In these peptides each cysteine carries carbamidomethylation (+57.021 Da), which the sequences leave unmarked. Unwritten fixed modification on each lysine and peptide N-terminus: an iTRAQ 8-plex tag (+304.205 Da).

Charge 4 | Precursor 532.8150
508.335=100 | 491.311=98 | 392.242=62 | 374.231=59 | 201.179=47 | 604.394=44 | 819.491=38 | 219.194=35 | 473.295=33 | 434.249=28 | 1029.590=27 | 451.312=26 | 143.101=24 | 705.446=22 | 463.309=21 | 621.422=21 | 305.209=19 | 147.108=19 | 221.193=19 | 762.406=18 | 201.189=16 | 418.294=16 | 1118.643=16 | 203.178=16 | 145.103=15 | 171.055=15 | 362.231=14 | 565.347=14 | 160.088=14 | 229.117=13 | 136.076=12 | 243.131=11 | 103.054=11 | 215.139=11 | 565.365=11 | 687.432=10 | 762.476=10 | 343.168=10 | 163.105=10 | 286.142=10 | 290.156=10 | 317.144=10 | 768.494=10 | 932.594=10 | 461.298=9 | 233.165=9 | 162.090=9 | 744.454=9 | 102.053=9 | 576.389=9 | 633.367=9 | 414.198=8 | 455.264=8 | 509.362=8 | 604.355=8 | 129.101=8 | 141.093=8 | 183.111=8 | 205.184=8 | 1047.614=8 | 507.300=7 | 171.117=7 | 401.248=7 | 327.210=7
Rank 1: SVLTGGLDALEFIGK (prob. 0.99)
Modified residues: only the fixed ones; Chemical formula: C83[13C]14H162N22[15N]2O28; Calculated mass: 2127.2401 Da; Intensity explained: 49%; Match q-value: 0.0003; Source protein: Protein Noxp20 (Fam114a1, Q9D281); Position in protein: 223-237; Measured neutral mass: 2127.231 Da; Residues whose order the peaks leave open: L7-D8, L10-E11
Peak annotations:
y1 451.312
y2 508.335
y3 621.422
y4 768.494
b1 392.242
b2 491.311
b3 604.394
b4 705.446
b5 762.476
b6 819.491
b8 1047.614
b9 1118.643
b2-H2O 473.295
b4-H2O 687.432
b5-H2O 744.454
b8-H2O 1029.590
a2 463.309
int(LT) 215.139
int(LD) 229.117
int(GLD) 286.142

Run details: This one is from Mus musculus. Proteins were proteolysed with trypsin. The data come from TripleTOF 5600.